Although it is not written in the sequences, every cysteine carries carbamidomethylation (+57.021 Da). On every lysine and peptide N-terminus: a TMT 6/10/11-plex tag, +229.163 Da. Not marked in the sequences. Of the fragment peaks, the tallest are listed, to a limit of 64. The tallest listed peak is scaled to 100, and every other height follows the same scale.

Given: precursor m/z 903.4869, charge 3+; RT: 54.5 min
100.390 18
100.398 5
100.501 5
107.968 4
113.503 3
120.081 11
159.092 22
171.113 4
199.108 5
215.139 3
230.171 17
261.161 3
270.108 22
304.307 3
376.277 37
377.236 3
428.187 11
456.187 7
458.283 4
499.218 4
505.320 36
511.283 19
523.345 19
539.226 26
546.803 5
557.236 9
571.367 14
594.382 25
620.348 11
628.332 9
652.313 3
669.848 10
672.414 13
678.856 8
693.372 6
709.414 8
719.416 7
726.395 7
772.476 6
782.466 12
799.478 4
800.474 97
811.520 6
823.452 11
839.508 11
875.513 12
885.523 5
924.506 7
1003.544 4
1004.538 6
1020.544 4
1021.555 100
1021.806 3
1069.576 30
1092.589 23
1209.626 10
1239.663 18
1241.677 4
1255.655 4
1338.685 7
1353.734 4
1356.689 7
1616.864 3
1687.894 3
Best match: DLLTQPGDWTLFAPTNDAFK - 99%
Modified residues: only the fixed ones | Elemental formula: C120[13C]8H192N26[15N]2O36 | Monoisotopic mass: 2707.4263 Da | Mass error: +4.6 ppm | Explained intensity: 70% | Neutral mass: 2707.439 Da | Order taken from the database: D1-L2, P6-D8, T10-L11
Assignments: 120.081 [F immonium], 159.092 [W immonium], 171.113 [internal PT-CO], 199.108 [internal PT], 215.139 [internal LT], 230.171 [intact tag], 261.161 [internal LF], 270.108 [internal PGD], 376.277 [y1+], 456.187 [internal PGDW], 458.283 [b2+], 499.218 [internal PTNDA], 511.283 [y7++], 523.345 [y2+], 546.803 [y8++], 557.236 [internal PGDWT], 571.367 [b3+], 594.382 [y3+], 672.414 [b4+], 709.414 [y4+], 772.476 [a5+], 782.466 [b5-H2O+], 800.474 [b5+], 823.452 [y5+], 924.506 [y6+], 1003.544 [y7-H2O+], 1004.538 [y7-NH3+], 1021.555 [y7+], 1069.576 [b8+], 1092.589 [y8+], 1239.663 [y9+], 1255.655 [b9+], 1338.685 [b10-H2O+], 1616.864 [b12+], 1687.894 [b13+]

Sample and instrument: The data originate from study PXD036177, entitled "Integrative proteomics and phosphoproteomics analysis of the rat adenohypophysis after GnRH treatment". The sample analysed here came from Rattus norvegicus. Sample conditions: material: adenohypophysis; multiplexed conditions: negative control and GnRH (gonadorelin) treated. The peptides come from proteins digested with trypsin. Setup: Q Exactive HF, HCD.